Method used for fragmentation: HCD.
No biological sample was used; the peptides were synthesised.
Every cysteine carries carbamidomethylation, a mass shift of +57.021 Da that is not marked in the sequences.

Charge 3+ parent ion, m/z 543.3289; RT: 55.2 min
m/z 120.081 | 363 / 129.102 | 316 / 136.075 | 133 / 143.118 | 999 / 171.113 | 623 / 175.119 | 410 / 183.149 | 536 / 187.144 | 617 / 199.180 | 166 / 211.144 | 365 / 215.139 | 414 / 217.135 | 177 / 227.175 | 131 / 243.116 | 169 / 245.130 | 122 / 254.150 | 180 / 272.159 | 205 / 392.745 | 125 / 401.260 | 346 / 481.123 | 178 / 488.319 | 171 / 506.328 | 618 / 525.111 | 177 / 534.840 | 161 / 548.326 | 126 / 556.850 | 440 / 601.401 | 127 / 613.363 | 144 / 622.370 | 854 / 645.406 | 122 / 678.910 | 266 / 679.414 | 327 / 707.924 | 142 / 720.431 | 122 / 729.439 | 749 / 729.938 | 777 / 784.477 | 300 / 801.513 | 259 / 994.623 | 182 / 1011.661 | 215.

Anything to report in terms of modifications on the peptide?
Negative.

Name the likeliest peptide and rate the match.
AVTLMTPLPFLLRR
Confidence: very strong

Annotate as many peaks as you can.
* 120.081 = imm. F
* 143.118 = a2
* 171.113 = b2
* 175.119 = y1
* 183.149 = int. PL-CO
* 187.144 = int. TL-CO
* 199.180 = int. LL-CO
* 211.144 = int. PL
* 215.139 = int. TL
* 227.175 = int. LL
* 245.130 = int. LM
* 254.150 = b3-H2O
* 272.159 = b3
* 392.745 = y6-NH3++
* 401.260 = y6++
* 506.328 = y8++
* 556.850 = y9++
* 613.363 = y10-H2O++
* 622.370 = y10++
* 678.910 = y11++
* 679.414 = y11++ isotope
* 720.431 = y12-H2O++
* 729.439 = y12++
* 729.938 = y12++ isotope
* 784.477 = y6-NH3
* 801.513 = y6
* 994.623 = y8-NH3
* 1011.661 = y8

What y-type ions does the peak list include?
y1, y6, y8, y9, y10, y11 and y12.

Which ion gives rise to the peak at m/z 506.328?
At m/z 506.328 the ion is y8++, which denotes the last 8 residues (PLPFLLRR), charge 2+.

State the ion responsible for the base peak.
Ion: a2. m/z: 143.118. Corresponds to the first 2 residues (AV), charge 1+, minus CO.

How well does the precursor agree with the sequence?
From the calculated m/z, 543.3287, an error of +0.3 ppm follows.